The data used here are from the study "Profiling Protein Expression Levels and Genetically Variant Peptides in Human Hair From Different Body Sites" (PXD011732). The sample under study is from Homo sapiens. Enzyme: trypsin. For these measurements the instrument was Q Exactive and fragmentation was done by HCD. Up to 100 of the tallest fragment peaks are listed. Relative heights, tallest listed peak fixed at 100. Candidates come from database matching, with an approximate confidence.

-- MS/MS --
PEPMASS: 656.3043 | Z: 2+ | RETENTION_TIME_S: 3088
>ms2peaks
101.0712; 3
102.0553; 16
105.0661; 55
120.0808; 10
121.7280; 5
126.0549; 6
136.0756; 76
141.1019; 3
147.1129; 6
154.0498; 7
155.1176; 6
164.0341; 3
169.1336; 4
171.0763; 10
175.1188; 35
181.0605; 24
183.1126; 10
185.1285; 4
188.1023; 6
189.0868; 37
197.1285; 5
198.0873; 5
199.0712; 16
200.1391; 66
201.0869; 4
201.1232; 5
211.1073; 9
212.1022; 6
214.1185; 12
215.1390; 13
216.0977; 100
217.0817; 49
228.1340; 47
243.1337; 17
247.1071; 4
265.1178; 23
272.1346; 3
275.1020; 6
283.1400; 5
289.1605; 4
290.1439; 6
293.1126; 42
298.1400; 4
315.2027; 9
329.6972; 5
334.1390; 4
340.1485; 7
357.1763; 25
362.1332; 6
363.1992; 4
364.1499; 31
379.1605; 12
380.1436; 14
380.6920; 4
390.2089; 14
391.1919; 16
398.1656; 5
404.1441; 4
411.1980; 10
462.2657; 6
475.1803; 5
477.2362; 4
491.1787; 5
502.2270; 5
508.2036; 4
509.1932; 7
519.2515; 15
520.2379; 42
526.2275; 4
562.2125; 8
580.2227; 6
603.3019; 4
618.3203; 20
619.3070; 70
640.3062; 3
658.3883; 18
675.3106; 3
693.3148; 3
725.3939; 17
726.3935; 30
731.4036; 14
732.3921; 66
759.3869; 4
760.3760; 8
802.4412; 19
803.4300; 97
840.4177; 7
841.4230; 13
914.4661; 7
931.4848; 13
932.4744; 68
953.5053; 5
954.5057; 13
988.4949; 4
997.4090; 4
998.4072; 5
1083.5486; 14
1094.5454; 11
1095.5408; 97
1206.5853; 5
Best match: SQ[Deamidated]YEALVETN[Deamidated]R
ID confidence: very strong
PTMs: deamidation on Q2 and deamidation on N10
Error: -3.8 ppm
Share of listed intensity explained: 51%
Backbone bonds with an ion: 9 of 10
Order taken from the database: S1-Q2
Fragment assignments: imm E 102.0553 | imm Y 136.0756 | y1+ 175.1188 | int. AL 185.1285 | a2+ 189.0868 | b2-H2O+ 199.0712 | int. EA 201.0869 | b2+ 217.0817 | int. Q[Deamidated]Y-CO 265.1178 | y2-H2O+ 272.1346 | y2+ 290.1439 | int. Q[Deamidated]Y 293.1126 | b3-H2O+ 362.1332 | int. YEA 364.1499 | b3+ 380.1436 | y3+ 391.1919 | int. YEAL 477.2362 | b4-H2O+ 491.1787 | y4-H2O+ 502.2270 | b4+ 509.1932 | y4+ 520.2379 | b5-H2O+ 562.2125 | b5+ 580.2227 | y5+ 619.3070 | b6-H2O+ 675.3106 | b6+ 693.3148 | y6+ 732.3921 | y7+ 803.4300 | y8-H2O+ 914.4661 | y8+ 932.4744 | y9+ 1095.5408 | y10-H2O+ 1206.5853